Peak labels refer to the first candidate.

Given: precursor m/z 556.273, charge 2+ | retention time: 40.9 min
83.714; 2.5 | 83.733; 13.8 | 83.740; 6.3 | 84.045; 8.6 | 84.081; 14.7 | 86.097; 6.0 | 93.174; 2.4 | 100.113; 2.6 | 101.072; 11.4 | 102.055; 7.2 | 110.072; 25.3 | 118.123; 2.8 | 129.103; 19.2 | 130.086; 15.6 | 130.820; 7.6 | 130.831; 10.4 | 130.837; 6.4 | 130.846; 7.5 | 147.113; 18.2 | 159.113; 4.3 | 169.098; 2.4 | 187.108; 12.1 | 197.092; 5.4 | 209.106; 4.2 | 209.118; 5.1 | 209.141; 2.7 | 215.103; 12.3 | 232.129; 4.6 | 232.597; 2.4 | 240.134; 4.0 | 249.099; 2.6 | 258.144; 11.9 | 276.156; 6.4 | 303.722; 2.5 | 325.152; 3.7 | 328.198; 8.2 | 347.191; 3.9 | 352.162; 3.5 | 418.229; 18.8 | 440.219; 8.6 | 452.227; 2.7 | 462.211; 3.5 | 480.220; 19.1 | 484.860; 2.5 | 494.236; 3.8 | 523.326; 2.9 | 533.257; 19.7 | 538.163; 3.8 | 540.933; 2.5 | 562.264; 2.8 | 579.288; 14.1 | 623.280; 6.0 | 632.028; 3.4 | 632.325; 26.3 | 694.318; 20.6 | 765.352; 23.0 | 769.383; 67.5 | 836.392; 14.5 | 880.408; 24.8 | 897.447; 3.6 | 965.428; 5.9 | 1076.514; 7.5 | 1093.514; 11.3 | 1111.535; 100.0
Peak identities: imm E-H2O (84.045), imm L/I (86.097), imm Q (101.072), imm E (102.055), imm H (110.072), b3-H2O (325.152), y3 (347.191), a4 (452.227), b4 (480.220), y5 (533.257), b5-NH3 (562.264), b5 (579.288), y6 (632.325), b7 (765.352), y7 (769.383), parent (1111.535)
Suggested sequence: VENHVADQLS
Match confidence: 0.98
Other candidates: none found
Modified residues: none
Elemental formula: C46H74N14O18
Calculated monoisotopic mass: 1110.5306 Da
Matched intensity: 48%
Bond coverage: 4 of 9
Measured neutral mass: 1110.531 Da
Order taken from the database: V1-N3, A6-D7, Q8-S10

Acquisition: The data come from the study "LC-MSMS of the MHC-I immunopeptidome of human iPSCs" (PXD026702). The sample was taken from Homo sapiens. Experimental condition: strain: hiPSC22; material: cells; treatment: untreated; extract: MHC class I immunoprecipitation (W6/32). Was there a digestion step? No, the peptides were measured without protease treatment. Spectrometer: Q Exactive HF.